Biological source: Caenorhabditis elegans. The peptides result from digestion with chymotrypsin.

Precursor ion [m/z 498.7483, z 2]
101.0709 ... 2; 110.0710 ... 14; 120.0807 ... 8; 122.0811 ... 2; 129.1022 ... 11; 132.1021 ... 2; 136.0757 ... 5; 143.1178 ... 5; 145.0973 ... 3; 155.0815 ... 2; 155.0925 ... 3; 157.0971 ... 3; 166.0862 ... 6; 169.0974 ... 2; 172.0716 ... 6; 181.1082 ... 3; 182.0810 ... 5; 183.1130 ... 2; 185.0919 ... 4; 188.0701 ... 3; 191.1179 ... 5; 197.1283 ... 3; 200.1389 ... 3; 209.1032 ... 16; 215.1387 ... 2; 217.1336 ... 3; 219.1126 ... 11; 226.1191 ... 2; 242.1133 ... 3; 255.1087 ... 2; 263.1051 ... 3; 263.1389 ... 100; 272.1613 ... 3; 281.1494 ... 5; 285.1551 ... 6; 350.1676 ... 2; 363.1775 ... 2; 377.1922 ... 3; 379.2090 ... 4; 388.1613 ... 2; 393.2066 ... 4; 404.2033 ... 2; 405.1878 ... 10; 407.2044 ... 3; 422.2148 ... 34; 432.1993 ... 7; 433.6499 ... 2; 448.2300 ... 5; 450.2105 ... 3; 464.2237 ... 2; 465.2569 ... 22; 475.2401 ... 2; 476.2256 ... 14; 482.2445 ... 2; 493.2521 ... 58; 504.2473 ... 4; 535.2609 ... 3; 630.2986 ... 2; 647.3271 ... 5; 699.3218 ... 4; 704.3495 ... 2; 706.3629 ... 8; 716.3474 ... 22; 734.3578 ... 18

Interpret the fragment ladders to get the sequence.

Precursor at m/z 498.7483 and 2+, hence neutral mass 995.482 Da.

y ions: C-terminus first, starting mass water plus a proton (19.018):
y1 166.0862: +147.0684 = F
y2 263.1389: +97.0527 = P
y3 350.1676: +87.0287 = S
y5 504.2473: +154.0797 = a gap that could be G + P
Last y ion to MH+: 492.24 = an open gap

b series | from N-terminus | start H+ (1.007):
b2 172.0716: +171.0643 = a gap that could be G + N
b3 285.1551: +113.0835 = L/I
b4 422.2148: +137.0597 = H
b5 493.2521: +71.0373 = A
b7 647.3271: +154.0750 = a gap that could be G + P
b8 734.3578: +87.0307 = S
MH+ less water exceeds the last b ion by 244.12, corresponding to a gap that could be F + P, or L/I + M

Together the steps give (171.0643 Da)LHA(154.0750 Da)SPF, with each open stretch written as its mass. L is written for L/I.

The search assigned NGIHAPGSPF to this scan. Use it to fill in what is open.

NG weighs 171.064, for the gap of 171.0643.
PG weighs 154.074, for the gap of 154.0750.
The whole peptide comes to 995.482 Da, against 995.482 measured.

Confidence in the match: secure, 99%
Assigned peaks: 166.09 y1 | 263.14 y2 | 350.17 y3 | 504.25 y5 | 172.07 b2 | 285.16 b3 | 422.21 b4 | 493.25 b5 | 647.33 b7 | 734.36 b8 | 404.20 b4-H2O | 405.19 b4-NH3 | 475.24 b5-H2O | 476.23 b5-NH3 | 630.30 b7-NH3 | 716.35 b8-H2O | 407.20 b9-H2O++ | 465.26 a5 | 706.36 a8 | 155.08 internal PG | 157.10 internal SP-CO | 169.10 internal AP | 181.11 internal HA-CO | 185.09 internal SP | 209.10 internal HA | 226.12 internal APG | 242.11 internal PGS | 363.18 internal HAPG | 379.21 internal GIHA | 110.07 immonium H | 120.08 immonium F